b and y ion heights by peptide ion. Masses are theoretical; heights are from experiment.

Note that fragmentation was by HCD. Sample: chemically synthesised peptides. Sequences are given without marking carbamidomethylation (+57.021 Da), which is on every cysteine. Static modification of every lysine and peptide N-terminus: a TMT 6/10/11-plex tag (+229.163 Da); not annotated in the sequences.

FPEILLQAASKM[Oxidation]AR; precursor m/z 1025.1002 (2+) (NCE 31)
377.239 100 b1
603.334 20 b3
716.418 20 b4
829.502 20 b5
836.984 40 y13++
837.481 30 y5
942.586 10 b6
1107.614 10 y8
1672.962 30 y13

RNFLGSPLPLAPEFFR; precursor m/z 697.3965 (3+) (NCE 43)
175.119 63 y1
193.639 5 b1++
250.661 20 b2++
322.187 11 y2
324.195 22 b3++
348.179 14 y5++
380.737 15 b4++
383.698 1 y6++
386.271 13 b1
409.248 42 b5++
452.764 82 b6++
469.256 52 y3
488.766 2 y8++
500.314 5 b2
501.290 66 b7++
557.832 46 b8++
598.298 11 y4
606.359 14 b9++
647.383 8 b3
662.901 9 b10++
695.351 82 y5
760.467 8 b4
766.388 54 y6
817.488 14 b5
879.472 33 y7
904.520 26 b6
958.535 4 b15++
976.525 100 y8
1001.573 6 b7
1089.609 8 y9
1114.657 9 b8
1186.662 5 y10

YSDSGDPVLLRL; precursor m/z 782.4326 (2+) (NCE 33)
288.203 1 y2
393.234 7 b1
401.287 1 y3
480.266 2 b2
595.292 18 b3
682.325 1 b4
710.492 100 y6
716.885 7 b11++
739.346 1 b5
854.373 79 b6
969.573 8 y9
1050.494 4 b8
1163.578 2 b9
1171.632 3 y11